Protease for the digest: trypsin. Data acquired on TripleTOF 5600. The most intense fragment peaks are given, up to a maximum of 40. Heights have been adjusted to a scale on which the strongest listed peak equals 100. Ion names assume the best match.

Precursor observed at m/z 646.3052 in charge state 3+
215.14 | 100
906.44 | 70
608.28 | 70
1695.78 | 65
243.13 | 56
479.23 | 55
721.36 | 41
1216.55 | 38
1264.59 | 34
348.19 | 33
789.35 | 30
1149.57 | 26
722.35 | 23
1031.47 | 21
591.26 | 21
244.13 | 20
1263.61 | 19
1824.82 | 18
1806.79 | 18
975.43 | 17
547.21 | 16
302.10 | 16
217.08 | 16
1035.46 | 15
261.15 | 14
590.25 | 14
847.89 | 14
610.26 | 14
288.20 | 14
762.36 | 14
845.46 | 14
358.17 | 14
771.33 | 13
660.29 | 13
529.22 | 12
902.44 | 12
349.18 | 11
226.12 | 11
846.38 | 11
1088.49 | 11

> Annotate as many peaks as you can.
y2	261.15
y3	348.19
y4	479.23
y5	608.28
y6	721.36
y8	906.44
y9	1035.46
y11	1263.61
y15^2	847.89
b2	243.13
b7	789.35
b8	902.44
b9	1031.47
b10	1088.49
b11	1216.55
y2-NH3	244.13
y5-H2O	590.25
y16-NH3	1806.79
b7-H2O	771.33
a2	215.14

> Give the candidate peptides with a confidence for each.
1. LEGDMKDLEGQIEMSNK 99%

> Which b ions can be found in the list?
b2, b7, b8, b9, b10 and b11.

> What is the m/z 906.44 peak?
m/z 906.44: y8, the last 8 residues (GQIEMSNK), charge 1+.

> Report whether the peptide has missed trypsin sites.
No cut occurred after K6, so the count is 1.

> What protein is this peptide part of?
Myosin motor domain-containing protein (GSONMT00015812001, A0A060XNK2), residues 1686 to 1702 (other genes whose proteins hold it: 3).